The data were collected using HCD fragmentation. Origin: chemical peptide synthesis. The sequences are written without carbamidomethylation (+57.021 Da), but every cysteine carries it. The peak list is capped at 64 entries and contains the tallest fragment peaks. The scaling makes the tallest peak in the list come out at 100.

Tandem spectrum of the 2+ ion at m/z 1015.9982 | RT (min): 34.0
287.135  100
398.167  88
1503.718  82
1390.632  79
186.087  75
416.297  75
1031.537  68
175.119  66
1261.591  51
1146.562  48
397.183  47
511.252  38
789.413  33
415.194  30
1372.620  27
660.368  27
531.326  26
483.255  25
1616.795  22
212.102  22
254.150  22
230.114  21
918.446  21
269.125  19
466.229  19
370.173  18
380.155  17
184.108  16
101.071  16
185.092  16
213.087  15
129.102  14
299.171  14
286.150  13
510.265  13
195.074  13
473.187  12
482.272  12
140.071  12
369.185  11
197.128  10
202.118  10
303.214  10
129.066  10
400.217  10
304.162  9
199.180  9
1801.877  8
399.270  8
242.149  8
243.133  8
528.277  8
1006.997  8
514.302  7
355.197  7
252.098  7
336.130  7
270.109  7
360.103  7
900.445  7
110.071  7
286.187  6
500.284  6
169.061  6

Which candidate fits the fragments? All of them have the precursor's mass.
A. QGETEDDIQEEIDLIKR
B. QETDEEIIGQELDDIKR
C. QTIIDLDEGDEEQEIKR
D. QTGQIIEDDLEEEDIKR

D, that is, QTGQIIEDDLEEEDIKR.

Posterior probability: 0.99
What each peak is: 175.119 y1 | 303.214 y2 | 416.297 y3 | 531.326 y4 | 660.368 y5 | 789.413 y6 | 918.446 y7 | 1031.537 y8 | 1146.562 y9 | 1261.591 y10 | 1390.632 y11 | 1503.718 y12 | 1616.795 y13 | 1801.877 y15 | 230.114 b2 | 287.135 b3 | 415.194 b4 | 528.277 b5 | 286.187 y2-NH3 | 399.270 y3-NH3 | 514.302 y4-NH3 | 900.445 y7-H2O | 1372.620 y11-H2O | 212.102 b2-H2O | 213.087 b2-NH3 | 269.125 b3-H2O | 270.109 b3-NH3 | 397.183 b4-H2O | 398.167 b4-NH3 | 510.265 b5-H2O | 511.252 b5-NH3 | 101.071 a1 | 202.118 a2 | 500.284 a5 | 1006.997 parent-H2O 2+ | 186.087 int GQ | 242.149 int QI | 243.133 int IE | 299.171 int GQI | 360.103 int EDD | 400.217 int TGQI | 473.187 int IEDD